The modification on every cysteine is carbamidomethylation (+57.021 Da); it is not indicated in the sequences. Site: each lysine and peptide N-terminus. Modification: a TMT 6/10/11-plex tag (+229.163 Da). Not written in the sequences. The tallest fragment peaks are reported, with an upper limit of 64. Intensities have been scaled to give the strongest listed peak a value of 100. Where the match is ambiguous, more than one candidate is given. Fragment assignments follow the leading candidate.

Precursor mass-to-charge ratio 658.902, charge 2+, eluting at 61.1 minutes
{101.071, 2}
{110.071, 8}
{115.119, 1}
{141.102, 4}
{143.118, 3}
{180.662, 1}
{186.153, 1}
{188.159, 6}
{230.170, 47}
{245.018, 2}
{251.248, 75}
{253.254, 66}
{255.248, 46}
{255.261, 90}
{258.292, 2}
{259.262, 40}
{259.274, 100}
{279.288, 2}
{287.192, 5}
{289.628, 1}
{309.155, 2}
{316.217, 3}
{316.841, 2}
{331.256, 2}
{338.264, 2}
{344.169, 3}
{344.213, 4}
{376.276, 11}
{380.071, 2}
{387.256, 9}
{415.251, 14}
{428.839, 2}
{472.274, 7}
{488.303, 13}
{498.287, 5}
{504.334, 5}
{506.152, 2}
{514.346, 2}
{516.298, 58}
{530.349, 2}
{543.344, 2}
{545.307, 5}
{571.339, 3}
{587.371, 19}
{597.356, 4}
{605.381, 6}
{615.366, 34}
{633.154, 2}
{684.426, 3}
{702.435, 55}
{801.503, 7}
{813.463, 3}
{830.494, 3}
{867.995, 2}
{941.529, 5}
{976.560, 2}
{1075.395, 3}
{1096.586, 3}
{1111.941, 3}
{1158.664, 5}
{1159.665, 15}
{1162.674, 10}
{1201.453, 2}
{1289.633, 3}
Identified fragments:
y1	376.28
y2	504.33
y3	605.38
y4	702.44
y5	801.50
b1	287.19
b2	344.21
b3	415.25
b4	516.30
b5	615.37
b7	813.46
b8	941.53
y3-H2O	587.37
y4-H2O	684.43
b4-H2O	498.29
b5-H2O	597.36
a2	316.22
a3	387.26
a4	488.30
immonium Q	101.07
tag ion	230.17
Best match: GGATVPTQK
How sure: 0.99
Monoisotopic mass: 1315.7865 Da; Intensity explained: 37%; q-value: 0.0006; From protein: Peptidase M16 C-terminal domain-containing protein (MGAL_10B032439, A0A8B6GFW3); Taxon: Mytilus galloprovincialis; Measured neutral mass: 1315.789 Da

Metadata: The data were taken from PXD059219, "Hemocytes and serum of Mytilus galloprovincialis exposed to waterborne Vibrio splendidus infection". The sample comes from Mytilus galloprovincialis. Recorded for this sample: run type: fraction series; material: hemocytes; tmt mix: 5 control and 5 Vibrio splendidus infected pools; fraction: high pH fraction 5. The peptides result from digestion with trypsin. MS instrument: LTQ Orbitrap Elite.